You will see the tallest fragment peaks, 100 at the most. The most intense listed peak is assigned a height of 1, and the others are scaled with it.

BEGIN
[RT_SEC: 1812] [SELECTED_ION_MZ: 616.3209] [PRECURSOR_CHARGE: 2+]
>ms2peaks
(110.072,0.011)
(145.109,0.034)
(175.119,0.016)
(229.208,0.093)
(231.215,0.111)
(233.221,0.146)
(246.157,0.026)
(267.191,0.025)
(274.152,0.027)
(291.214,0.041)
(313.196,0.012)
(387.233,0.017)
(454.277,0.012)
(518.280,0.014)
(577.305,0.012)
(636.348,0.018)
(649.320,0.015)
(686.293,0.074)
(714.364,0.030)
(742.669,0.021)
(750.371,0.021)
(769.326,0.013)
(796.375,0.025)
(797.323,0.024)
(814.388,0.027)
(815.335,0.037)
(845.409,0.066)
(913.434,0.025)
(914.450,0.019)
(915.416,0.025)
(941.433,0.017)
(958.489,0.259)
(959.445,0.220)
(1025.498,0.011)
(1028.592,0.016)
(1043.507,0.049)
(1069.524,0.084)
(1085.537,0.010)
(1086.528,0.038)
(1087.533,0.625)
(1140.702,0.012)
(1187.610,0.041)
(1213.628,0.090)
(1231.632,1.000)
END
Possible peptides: no peptide assigned

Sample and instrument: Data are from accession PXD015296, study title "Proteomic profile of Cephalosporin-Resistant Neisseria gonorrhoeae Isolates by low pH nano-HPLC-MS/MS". Sample: Neisseria gonorrhoeae. Experimental condition: material: cells; medium: GC agar; time: 20 h growth; extract: whole-cell lysate, tryptic peptides; itraq channels: reference strain ATCC 49226 (114) and three cephalosporin-resistant clinical isolates (115, 116, 117). The proteins had been digested by trypsin. MS used: Q Exactive.